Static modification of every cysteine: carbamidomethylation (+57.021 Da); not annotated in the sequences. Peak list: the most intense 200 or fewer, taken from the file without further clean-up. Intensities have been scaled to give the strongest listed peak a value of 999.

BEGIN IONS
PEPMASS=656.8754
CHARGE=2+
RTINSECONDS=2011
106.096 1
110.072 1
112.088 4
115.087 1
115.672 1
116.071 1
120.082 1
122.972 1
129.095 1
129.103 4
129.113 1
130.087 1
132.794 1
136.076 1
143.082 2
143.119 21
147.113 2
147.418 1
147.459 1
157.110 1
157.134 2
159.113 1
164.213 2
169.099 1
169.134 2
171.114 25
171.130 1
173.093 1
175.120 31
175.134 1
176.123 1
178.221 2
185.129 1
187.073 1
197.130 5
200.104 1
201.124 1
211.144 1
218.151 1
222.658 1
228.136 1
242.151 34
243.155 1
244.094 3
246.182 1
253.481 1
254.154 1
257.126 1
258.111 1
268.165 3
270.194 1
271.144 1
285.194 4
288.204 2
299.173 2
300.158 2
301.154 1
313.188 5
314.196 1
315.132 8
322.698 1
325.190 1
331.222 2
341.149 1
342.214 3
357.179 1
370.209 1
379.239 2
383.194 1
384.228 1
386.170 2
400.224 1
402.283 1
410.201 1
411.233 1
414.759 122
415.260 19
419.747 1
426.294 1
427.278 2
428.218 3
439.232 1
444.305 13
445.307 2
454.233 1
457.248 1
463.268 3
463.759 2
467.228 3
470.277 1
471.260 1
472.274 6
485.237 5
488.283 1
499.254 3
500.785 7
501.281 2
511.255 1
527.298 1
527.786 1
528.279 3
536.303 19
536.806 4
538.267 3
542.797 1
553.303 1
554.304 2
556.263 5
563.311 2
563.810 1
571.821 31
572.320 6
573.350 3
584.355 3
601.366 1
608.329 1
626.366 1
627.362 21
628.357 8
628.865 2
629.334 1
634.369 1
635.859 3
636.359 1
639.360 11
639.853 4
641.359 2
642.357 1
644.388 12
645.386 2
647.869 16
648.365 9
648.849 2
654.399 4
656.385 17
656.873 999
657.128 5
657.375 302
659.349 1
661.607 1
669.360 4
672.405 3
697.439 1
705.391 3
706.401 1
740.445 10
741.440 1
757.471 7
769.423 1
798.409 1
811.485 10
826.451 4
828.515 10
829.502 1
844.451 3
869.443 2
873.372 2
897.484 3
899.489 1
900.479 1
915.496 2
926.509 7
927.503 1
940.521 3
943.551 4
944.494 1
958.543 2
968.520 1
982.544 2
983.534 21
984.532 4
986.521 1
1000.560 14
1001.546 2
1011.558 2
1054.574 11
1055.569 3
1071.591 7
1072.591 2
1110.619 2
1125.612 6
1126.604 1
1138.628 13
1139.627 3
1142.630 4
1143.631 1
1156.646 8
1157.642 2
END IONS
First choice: GLAAGDAIAEIRR - 0.99
Elemental formula: C55H97N19O18; Precursor mass error: +7.9 ppm
Fragment matches:
* 112.09 = Imm-R-NH3
* 115.09 = int AA-CO
* 129.11 = Imm-R
* 143.08 = int AA
* 143.12 = a(2)
* 157.11 = y(1)-H2O
* 157.13 = int LA-CO
* 171.11 = b(2)
* 175.12 = y(1)
* 176.12 = y(1) isotope
* 185.13 = int LA
* 187.07 = int DA
* 200.10 = int AAG
* 242.15 = b(3)
* 243.16 = b(3) isotope
* 244.09 = int AGD
* 270.19 = int IR
* 285.19 = a(4)
* 300.16 = int DAI
* 313.19 = b(4)
* 314.20 = y(2)-NH3
* 315.13 = int AAGD
* 331.22 = y(2)
* 342.21 = a(5)
* 357.18 = int GDAI
* 370.21 = b(5)
* 379.24 = y(6)(2+)
* 414.76 = y(7)(2+)
* 415.26 = y(7)(2+) isotope
* 426.29 = y(3)-H2O
* 427.28 = y(3)-NH3
* 444.31 = y(3)
* 445.31 = y(3) isotope
* 457.25 = a(6)
* 463.27 = y(8)-H2O(2+)
* 463.76 = y(8)-NH3(2+)
* 467.23 = b(6)-H2O
* 470.28 = int AEIR
* 472.27 = y(8)(2+)
* 485.24 = b(6)
* 500.79 = y(9)(2+)
* 501.28 = y(9)(2+) isotope
* 527.30 = y(10)-H2O(2+)
* 527.79 = y(10)-NH3(2+)
* 536.30 = y(10)(2+)
* 536.81 = y(10)(2+) isotope
* 538.27 = b(7)-H2O
* 563.31 = y(11)-NH3(2+)
* 563.81 = y(11)-NH3(2+) isotope
* 571.82 = y(11)(2+)
* 572.32 = y(11)(2+) isotope
* 573.35 = y(4)
* 627.36 = y(5)-NH3
* 628.36 = y(12)(2+)
* 628.87 = y(12)(2+) isotope
* 641.36 = a(8)
* 642.36 = a(8) isotope
* 644.39 = y(5)
* 645.39 = y(5) isotope
* 647.87 = p-H2O(2+)
* 648.37 = p-H2O(2+) isotope
* 656.87 = p(2+)
* 657.38 = p(2+) isotope
* 669.36 = b(8)
* 740.45 = y(6)-NH3
* 741.44 = y(6)-NH3 isotope
* 757.47 = y(6)
* 811.49 = y(7)-NH3
* 828.52 = y(7)
* 869.44 = b(10)
* 926.51 = y(8)-NH3
* 927.50 = y(8)-NH3 isotope
* 983.53 = y(9)-NH3
* 984.53 = y(9)-NH3 isotope
* 1000.56 = y(9)
* 1054.57 = y(10)-NH3
* 1055.57 = y(10)-NH3 isotope
* 1071.59 = y(10)
* 1072.59 = y(10) isotope
* 1110.62 = a(12)
* 1125.61 = y(11)-NH3
* 1126.60 = y(11)-NH3 isotope
* 1138.63 = b(12)
* 1139.63 = b(12) isotope
* 1142.63 = y(11)
* 1143.63 = y(11) isotope

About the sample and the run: Experimental condition: run type: standard; material: synthetic tryptic peptide pool. Peptides were fragmented with HCD and the spectra were recorded on Orbitrap Fusion ETD. Sample: chemically synthesised peptides.